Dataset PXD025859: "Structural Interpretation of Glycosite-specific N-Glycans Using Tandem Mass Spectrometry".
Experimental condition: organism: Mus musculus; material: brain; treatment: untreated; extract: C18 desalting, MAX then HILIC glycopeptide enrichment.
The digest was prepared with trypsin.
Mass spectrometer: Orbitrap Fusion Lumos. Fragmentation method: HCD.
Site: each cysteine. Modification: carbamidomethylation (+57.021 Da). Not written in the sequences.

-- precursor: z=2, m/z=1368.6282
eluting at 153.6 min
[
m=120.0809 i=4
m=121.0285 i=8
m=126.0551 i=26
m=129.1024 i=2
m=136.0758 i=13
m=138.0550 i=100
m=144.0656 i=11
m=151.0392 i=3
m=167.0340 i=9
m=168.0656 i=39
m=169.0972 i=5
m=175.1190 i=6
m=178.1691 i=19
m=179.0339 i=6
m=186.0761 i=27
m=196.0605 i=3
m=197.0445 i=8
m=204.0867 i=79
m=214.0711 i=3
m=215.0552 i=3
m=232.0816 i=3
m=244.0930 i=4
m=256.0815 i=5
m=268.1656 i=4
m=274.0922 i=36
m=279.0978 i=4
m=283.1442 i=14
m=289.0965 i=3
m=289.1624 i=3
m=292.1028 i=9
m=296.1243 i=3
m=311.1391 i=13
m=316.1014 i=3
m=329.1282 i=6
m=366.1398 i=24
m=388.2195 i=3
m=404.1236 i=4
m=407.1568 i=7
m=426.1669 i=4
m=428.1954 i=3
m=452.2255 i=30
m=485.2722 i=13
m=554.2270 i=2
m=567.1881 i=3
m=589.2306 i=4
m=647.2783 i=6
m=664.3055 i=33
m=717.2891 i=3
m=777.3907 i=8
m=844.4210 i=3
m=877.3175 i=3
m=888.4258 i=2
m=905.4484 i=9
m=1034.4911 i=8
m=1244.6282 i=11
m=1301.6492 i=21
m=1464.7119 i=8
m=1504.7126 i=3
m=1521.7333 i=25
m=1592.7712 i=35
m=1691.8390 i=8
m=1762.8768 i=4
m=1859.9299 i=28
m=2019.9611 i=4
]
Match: YFYDQCPAVAGYGPIEQLPDYNR (near certain)
Molecular formula: C125H174N30O38S
Error: +3.4 ppm
Matched intensity: 42%
Cleavages seen: 18 of 22
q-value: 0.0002
Taxon: Mus musculus
Precursor neutral mass: 2735.242 Da
Peak labels: 175.1190 [y_1] | 289.1624 [y_2] | 452.2255 [y_3] | 664.3055 [y_5] | 777.3907 [y_6] | 905.4484 [y_7] | 1034.4911 [y_8] | 1244.6282 [y_10] | 1301.6492 [y_11] | 1464.7119 [y_12] | 1521.7333 [y_13] | 1592.7712 [y_14] | 1691.8390 [y_15] | 1762.8768 [y_16] | 1859.9299 [y_17] | 2019.9611 [y_18] | 311.1391 [b_2] | 589.2306 [b_4] | 717.2891 [b_5] | 877.3175 [b_6] | 647.2783 [y_5-NH3] | 888.4258 [y_7-NH3] | 1504.7126 [y_13-NH3] | 283.1442 [a_2] | 268.1656 [internal-PAV] | 329.1282 [internal-CPA] | 404.1236 [internal-DQC] | 407.1568 [internal-YDQ] | 426.1669 [internal-FYD] | 428.1954 [internal-CPAV] | 554.2270 [internal-FYDQ] | 567.1881 [internal-YDQC] | 120.0809 [immonium F] | 136.0758 [immonium Y]